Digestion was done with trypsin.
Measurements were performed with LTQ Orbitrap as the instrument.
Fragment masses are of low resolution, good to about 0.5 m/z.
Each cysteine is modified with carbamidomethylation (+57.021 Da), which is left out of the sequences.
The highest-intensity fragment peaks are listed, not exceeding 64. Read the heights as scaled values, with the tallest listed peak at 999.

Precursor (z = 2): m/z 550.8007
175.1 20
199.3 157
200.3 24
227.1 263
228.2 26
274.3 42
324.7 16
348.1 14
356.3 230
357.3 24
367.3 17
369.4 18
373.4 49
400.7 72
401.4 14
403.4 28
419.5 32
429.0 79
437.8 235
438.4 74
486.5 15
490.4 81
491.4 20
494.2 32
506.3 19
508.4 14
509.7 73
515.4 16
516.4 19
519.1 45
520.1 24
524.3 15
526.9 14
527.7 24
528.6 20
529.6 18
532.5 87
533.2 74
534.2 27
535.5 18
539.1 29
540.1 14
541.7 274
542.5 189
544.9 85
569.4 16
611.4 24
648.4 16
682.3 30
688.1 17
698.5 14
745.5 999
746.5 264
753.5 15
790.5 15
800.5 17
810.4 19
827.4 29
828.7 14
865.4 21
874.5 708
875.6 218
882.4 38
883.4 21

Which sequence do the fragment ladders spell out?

The neutral mass calculated from the precursor m/z 550.8007 and charge 2+ is 1099.587 Da.

The y ladder begins at 19.018 (water plus a proton) and is read from the C-terminus:
y1 175.1: +156.1 = R
y2 274.3: +99.2 = V
y3 403.4: +129.1 = E
y4 490.4: +87.0 = S
y? 745.5: +255.1 = a gap, perhaps R + V
y? 874.5: +129.0 = E
Delta (MH+ - last y): 226.1 = a gap, perhaps E + P, or L/I + L/I

b series from the N-terminal end, starting value H+ (1.007):
b2 227.1: +226.1 = a gap, perhaps E + P, or L/I + L/I
b3 356.3: +129.2 = E
b? 611.4: +255.1 = a gap, perhaps R + V
b? 827.4: +216.0 = a gap, perhaps D + T, or E + S
MH+ minus water minus the last b ion: 255.2 = a gap, perhaps R + V

These singly charged ions give only part of the sequence: <226.1>E<255.1>SEVR.

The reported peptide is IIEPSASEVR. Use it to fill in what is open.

226.1 = II (calculated 226.168)
255.1 = PSA (calculated 255.122)
Total: 1099.587 Da calculated, 1099.587 Da from the precursor.

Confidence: firm, 99%
Explained peaks:
y1: 175.1
y2: 274.3
y3: 403.4
y4: 490.4
y7: 745.5
y7^2: 373.4
y8: 874.5
y8^2: 437.8
b2: 227.1
b3: 356.3
b6: 611.4
b8: 827.4
a2: 199.3
prec-H2O^2: 541.7
b3 13C: 357.3
y4 13C: 491.4
y7 13C: 746.5
y8 13C: 875.6